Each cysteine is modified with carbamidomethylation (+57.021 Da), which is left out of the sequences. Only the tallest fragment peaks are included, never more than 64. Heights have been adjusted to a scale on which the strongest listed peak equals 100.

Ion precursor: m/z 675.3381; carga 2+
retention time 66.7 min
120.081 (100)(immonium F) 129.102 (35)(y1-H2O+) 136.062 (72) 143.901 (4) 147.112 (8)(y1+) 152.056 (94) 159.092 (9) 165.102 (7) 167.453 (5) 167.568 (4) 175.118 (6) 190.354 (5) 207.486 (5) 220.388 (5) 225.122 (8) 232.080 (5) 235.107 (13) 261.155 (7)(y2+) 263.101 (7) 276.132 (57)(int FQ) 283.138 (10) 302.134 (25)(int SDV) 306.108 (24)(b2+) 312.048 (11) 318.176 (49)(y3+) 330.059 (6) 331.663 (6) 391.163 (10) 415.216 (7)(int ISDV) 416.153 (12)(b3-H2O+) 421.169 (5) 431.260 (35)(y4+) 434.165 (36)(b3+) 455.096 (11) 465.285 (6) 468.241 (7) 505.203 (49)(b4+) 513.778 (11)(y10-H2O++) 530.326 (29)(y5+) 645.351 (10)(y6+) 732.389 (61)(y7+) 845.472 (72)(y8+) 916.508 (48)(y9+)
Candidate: (carb)-DFQAISDVIGNK - strong
Error: -0.5 ppm
Matched intensity: 68%
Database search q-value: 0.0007
Protein: REST corepressor 1 (RCOR1, Q9UKL0)
Protein positions: 404-415
Organism: Homo sapiens
Neutral mass: 1348.662 Da
Stretches of unproven order: D1-F2

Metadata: organism=Homo sapiens. The sample: material: cancer cell line. Digested with trypsin. MS instrument: Q Exactive Plus.